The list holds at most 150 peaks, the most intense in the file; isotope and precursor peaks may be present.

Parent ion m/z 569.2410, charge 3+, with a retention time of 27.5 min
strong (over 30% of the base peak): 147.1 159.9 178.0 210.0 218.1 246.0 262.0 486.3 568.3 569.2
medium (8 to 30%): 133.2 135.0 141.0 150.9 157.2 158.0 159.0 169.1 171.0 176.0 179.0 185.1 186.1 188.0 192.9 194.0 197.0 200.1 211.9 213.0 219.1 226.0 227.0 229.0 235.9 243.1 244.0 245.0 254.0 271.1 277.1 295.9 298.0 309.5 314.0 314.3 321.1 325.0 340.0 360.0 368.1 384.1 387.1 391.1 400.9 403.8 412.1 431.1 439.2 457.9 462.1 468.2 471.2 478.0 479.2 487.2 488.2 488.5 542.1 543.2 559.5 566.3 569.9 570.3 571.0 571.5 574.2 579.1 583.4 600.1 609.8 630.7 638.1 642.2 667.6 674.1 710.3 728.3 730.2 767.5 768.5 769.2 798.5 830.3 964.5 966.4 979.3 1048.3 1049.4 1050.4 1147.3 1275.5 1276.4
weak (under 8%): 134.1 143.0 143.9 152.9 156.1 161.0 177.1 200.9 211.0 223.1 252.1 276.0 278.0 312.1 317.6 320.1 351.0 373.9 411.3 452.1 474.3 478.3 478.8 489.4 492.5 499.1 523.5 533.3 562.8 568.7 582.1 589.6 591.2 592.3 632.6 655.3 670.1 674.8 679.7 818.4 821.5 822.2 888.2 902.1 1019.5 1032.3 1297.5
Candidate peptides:
1. (carb)-MANAGAVC(cam)C(cam)HLSEDK (85%)
2. anything else (15%)
Theoretical neutral mass: 1704.7018 Da
Intensity explained: 21%
Fragment matches: y1 at 147.1 | a2 at 218.1 | b2 at 246.0 | y2 at 262.0 | b3 at 360.0 | y3 at 391.1 | b4 at 431.1 | y4 at 478.0 | y9++ or y5-NH3 at 574.2 | y5 at 591.2 | y10++ at 609.8 | y11++ at 638.1 | y6-H2O at 710.3 | y6 at 728.3 | b8 at 818.4 | y7 at 888.2 | y8 at 1048.3 | y8 isotope at 1049.4 | y11 at 1275.5 | y11 isotope at 1276.4 | b12-H2O at 1297.5

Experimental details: Digestion of the proteins employed trypsin. The fragmentation method was HCD. Low-resolution MS/MS; allow 0.5 m/z on fragment masses.